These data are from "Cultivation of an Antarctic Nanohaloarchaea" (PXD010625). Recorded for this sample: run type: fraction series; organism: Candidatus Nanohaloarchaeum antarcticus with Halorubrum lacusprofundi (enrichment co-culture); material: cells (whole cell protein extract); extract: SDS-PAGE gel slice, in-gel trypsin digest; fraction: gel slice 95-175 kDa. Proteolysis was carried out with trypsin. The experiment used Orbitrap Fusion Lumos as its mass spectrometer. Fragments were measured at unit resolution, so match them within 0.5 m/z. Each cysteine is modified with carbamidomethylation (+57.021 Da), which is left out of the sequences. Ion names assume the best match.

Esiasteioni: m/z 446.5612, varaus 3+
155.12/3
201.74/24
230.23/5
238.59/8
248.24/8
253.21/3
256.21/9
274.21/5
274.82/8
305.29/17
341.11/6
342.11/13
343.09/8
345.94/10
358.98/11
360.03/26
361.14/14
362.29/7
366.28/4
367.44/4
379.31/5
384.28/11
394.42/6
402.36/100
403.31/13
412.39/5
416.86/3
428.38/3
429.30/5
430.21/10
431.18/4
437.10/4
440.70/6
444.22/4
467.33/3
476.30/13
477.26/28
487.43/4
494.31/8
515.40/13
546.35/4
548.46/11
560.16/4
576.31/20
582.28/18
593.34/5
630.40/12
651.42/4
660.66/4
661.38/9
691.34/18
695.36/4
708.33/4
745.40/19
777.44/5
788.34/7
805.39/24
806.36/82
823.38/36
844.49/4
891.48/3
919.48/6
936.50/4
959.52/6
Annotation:
- 201.74: y4²⁺
- 230.23: y2-H2O
- 248.24: y2
- 305.29: y3
- 345.94: b6-H2O²⁺
- 379.31: b3
- 384.28: y4-H2O
- 402.36: y4
- 403.31: y4+i
- 412.39: b7²⁺
- 476.30: b4-H2O
- 477.26: b4-NH3
- 494.31: b4
- 515.40: y5
- 576.31: b5-NH3
- 593.34: b5
- 630.40: y6
- 691.34: b6-NH3
- 708.33: b6
- 745.40: y7
- 805.39: b7-H2O
- 823.38: b7
- 844.49: y8
- 919.48: b8-NH3
- 936.50: b8
- 959.52: y9
Proposed sequence: QLHDVDDLPGTK
Probability correct: 99%
Other possibilities: nothing close
Mods: none
Calculated mass: 1336.6623 Da
Explained intensity: 55%
Cleavages seen: 8 of 11
Residues whose order the peaks leave open: Q1-H3, T11-K12